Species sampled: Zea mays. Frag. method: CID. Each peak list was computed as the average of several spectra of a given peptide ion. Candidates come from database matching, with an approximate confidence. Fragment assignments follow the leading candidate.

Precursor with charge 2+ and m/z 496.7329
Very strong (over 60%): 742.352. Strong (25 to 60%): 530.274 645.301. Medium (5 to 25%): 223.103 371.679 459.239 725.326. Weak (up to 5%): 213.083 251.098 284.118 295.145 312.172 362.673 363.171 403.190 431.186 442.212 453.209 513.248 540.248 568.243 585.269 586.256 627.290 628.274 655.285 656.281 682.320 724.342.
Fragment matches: y_2 +HR at 312.172, y_3 +F at 459.239, y_4 +A at 530.274, y_5 +D at 645.301, y_6 +P at 742.352, y_6^2 at 371.679, y_7^2 +Y at 453.209, b_2 +SY at 251.098, y_2-NH3 at 295.145, y_3-NH3 at 442.212, y_4-NH3 at 513.248, y_5-H2O at 627.290, y_5-NH3 at 628.274, y_6-H2O at 724.342, y_6-NH3 at 725.326, y_6-H2O^2 at 362.673, y_6-NH3^2 at 363.171, a_2 at 223.103, internal PD at 213.083, internal PDA at 284.118, internal PDAF at 431.186, internal PDAFH at 568.243
Ranking:
1. SYPDAFHR (99%)
Monoisotopic mass: 991.4512 Da | From protein: Ribulose bisphosphate carboxylase small subunit, chloroplastic (RBCS, P05348) | Location: 139-146 | Protein's organism: Zea mays